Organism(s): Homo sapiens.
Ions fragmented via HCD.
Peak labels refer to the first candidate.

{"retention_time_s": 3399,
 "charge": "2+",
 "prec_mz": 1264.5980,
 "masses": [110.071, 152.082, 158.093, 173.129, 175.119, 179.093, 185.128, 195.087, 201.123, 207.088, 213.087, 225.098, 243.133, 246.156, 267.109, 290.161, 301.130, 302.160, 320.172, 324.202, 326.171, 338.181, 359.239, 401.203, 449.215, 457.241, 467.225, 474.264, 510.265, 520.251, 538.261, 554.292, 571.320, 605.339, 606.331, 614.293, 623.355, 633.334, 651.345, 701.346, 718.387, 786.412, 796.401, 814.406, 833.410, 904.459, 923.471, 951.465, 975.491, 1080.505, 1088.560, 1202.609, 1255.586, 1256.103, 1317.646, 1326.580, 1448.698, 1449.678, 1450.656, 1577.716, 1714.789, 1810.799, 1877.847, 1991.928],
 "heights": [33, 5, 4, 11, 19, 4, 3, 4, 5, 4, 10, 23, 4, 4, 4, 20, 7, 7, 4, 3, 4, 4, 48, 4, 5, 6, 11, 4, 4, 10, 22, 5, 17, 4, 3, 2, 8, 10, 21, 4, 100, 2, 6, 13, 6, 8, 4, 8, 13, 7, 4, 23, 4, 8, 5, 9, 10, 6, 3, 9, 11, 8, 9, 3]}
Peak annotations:
imm. H 110.071
y1-NH3+ 158.093
internal SL-CO 173.129
y1+ 175.119
internal AI 185.128
internal SL 201.123
b2-H2O+ 207.088
internal PD 213.087
b2+ 225.098
internal LE 243.133
y2+ 246.156
internal HE 267.109
internal YH 301.130
b3-H2O+ 320.172
internal PDL 326.171
b3+ 338.181
y3+ 359.239
internal SLEA 401.203
b4-H2O+ 449.215
y4-NH3+ 457.241
b4+ 467.225
y4+ 474.264
a5+ 510.265
b5-H2O+ 520.251
b5+ 538.261
y5-NH3+ 554.292
y5+ 571.320
b6-H2O+ 633.334
b6+ 651.345
y6+ 718.387
a7+ 786.412
b7-H2O+ 796.401
b7+ 814.406
y7+ 833.410
y8+ 904.459
a8+ 923.471
b8+ 951.465
y9+ 975.491
b9+ 1080.505
y10+ 1088.560
y11+ 1202.609
p-H2O++ 1255.586
p-NH3++ 1256.103
y12+ 1317.646
b11+ 1326.580
y13+ 1448.698
y14+ 1577.716
y15+ 1714.789
b16+ 1810.799
y16+ 1877.847
First choice: HSLEAIYHEMDNIAADFPDLAR
Posterior probability: 99%
PTMs: none; Formula: C111H166N30O36S; Error: +0.5 ppm; Share of listed intensity explained: 88%; Bonds covered: 20 of 21; Protein match: Carboxypeptidase A4 (CPA4, Q9UI42); Precursor neutral mass: 2527.181 Da